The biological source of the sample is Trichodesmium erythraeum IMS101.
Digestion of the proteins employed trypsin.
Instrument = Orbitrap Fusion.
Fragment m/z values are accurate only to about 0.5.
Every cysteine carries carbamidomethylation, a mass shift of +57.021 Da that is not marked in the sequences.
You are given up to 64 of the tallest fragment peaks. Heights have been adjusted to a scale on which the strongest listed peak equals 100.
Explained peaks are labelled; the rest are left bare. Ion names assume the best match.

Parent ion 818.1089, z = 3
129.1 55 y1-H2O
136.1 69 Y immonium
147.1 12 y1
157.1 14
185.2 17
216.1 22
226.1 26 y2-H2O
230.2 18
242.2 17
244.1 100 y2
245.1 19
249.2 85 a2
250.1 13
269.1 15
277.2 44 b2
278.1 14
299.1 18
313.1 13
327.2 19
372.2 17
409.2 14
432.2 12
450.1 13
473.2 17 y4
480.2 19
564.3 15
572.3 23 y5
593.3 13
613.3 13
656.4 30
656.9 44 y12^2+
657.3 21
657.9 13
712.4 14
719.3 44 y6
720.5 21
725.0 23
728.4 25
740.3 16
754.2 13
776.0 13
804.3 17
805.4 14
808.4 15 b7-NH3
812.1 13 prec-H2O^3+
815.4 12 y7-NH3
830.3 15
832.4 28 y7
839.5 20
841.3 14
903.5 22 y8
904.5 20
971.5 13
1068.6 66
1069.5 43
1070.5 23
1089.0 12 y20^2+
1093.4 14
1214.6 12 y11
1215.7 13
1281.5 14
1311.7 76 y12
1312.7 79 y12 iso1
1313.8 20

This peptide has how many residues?
A total of 22 residues.

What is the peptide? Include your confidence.
IYYGTQVTSKPPTIALFVNDPK - confident, 99%

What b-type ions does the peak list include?
b2.

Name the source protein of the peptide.
GTPase Der (der, Q119L7), residues 384 to 405.

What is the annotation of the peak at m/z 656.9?
Peak at m/z 656.9, assigned y12^2+: the last 12 residues (PPTIALFVNDPK), charge 2+.